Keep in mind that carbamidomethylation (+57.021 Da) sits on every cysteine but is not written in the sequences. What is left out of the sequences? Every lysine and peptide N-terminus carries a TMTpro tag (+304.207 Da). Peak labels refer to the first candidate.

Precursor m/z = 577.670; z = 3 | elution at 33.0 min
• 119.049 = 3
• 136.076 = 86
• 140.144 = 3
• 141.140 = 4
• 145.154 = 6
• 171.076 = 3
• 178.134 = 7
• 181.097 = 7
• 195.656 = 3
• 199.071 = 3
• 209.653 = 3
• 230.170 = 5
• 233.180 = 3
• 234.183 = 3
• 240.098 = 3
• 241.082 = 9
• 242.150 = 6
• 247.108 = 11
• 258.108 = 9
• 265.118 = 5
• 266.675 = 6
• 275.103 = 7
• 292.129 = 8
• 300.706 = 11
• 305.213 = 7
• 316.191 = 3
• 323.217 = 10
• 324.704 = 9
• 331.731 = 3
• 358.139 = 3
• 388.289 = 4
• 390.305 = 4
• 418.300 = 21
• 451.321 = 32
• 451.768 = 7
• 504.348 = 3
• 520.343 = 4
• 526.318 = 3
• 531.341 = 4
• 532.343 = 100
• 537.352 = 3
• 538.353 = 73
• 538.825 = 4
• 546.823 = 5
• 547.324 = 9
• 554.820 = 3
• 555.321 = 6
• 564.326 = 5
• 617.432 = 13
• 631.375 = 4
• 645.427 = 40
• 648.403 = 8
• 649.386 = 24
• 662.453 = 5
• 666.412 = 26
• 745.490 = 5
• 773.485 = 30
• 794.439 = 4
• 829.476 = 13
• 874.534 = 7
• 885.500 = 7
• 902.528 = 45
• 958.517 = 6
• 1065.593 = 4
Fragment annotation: imm. Y 136.076, internal QE-H2O 240.098, internal LQ 242.150, internal QE 258.108, internal YQ 292.129, cleaved tag 305.213, y3-H2O++ 324.704, a1 390.305, b1 418.300, y1 451.321, a2 504.348, y2-H2O 520.343, b2 532.343, y2 538.353, a3 617.432, b3 645.427, y3-H2O 648.403, y3-NH3 649.386, y3 666.412, a4 745.490, b4 773.485, y4 829.476, a5 874.534, b5-NH3 885.500, b5 902.528, y5 958.517, b6 1065.593
Peptide call: LNLQEYQSK
Conf.: confident, 99%
Monoisotopic mass: 1729.9860 Da
Protein: Succinate--CoA ligase [GDP-forming] subunit beta, mitochondrial (Suclg2, Q9Z2I8)
Protein's organism: Mus musculus
Cleavage: one end was not made by the enzyme

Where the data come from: In terms of species, the sample is from Mus musculus. Recorded for this sample: extract: streptavidin-enriched biotinylated proteins; fraction: fraction 6. Proteins were cut into peptides with trypsin. The technique used to fragment the peptides was HCD.